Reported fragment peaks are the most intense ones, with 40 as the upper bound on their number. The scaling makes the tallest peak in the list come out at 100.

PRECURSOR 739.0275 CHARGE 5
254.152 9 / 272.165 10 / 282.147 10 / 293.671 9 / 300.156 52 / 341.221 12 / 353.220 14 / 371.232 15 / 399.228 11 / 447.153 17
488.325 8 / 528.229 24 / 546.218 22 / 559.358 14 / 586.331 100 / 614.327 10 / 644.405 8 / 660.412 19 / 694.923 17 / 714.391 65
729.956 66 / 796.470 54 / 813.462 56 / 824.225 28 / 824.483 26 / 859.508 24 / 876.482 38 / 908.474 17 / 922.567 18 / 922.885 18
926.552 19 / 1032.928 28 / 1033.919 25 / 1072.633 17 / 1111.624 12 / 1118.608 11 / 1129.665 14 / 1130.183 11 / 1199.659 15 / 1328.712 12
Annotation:
m/z 796.47: y7+
m/z 644.41: y11++
m/z 694.92: y12++ +T
m/z 859.51: y15++ +ETV
m/z 1072.63: y19++
m/z 922.57: y25+++
m/z 1032.93: y28+++ +SED
m/z 300.16: b3+ +EGL
m/z 399.23: b4+ +V
m/z 282.15: b3-H2O+
m/z 272.17: a3+
m/z 371.23: a4+
Top candidate: EGLVPVSEDPVAIKIAELLETVTLIHKPVSLQPR
Certainty: highly likely
Modifications: none; Precursor error: +1.1 ppm; Intensity explained: 28%; Organism: Mus musculus; Precursor neutral mass: 3690.101 Da; Order not shown by the fragments: E1-L3, P5-V6, S7-D9, P10-I15, A16-L19, E20-V22, L24-K27, P28-R34

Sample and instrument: The sample material stems from Mus musculus. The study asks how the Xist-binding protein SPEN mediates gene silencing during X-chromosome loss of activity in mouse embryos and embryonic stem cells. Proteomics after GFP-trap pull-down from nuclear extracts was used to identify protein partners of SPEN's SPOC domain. The sample: material: nuclear extract; extract: GFP-trap immunoprecipitate. Enzyme: trypsin. Instrument: Q Exactive HF-X; fragmentation: HCD.